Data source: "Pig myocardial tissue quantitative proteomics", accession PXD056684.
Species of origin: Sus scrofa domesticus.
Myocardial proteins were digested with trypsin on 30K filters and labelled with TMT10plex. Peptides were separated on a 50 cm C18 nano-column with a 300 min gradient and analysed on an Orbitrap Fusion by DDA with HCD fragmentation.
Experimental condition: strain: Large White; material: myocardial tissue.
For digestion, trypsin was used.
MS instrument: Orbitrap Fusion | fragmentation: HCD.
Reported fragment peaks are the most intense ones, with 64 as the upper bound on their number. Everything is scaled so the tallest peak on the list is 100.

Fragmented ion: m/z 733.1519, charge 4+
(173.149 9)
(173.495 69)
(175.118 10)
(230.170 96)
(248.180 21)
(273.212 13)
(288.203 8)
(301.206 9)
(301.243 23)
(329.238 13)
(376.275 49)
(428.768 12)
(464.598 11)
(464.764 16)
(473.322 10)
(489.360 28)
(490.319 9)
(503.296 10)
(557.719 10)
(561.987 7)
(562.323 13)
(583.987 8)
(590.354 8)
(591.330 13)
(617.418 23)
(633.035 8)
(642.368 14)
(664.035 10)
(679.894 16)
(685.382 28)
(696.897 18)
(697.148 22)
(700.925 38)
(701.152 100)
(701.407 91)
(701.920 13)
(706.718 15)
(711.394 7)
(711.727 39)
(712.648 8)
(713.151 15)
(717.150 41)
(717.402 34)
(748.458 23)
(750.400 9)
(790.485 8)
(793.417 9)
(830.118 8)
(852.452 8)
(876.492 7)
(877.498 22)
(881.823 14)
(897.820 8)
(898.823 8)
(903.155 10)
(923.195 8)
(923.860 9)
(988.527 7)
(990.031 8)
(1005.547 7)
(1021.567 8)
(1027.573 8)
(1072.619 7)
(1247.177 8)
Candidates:
* [TMT6plex]-AM[Oxidation]K[TMT6plex]DEEK[TMT6plex]M[Oxidation]EIQEMQLK[TMT6plex]: toss-up, 50%
* [TMT6plex]-AM[Oxidation]K[TMT6plex]DEEK[TMT6plex]M[Oxidation]ELQEMQLK[TMT6plex]: toss-up, 50%
What each peak is for the leading candidate:
- intact tag, 230.170
- y1, 376.275
- prec-CH4SO 4+, 717.150
- prec-CH4SO 4+ isotope, 717.402
- y2, 489.360
- y3, 617.418
- y4, 748.458
- y5, 877.498
- a1, 273.212
- b1, 301.206
- y10 2+, 876.492
- y6-NH3, 988.527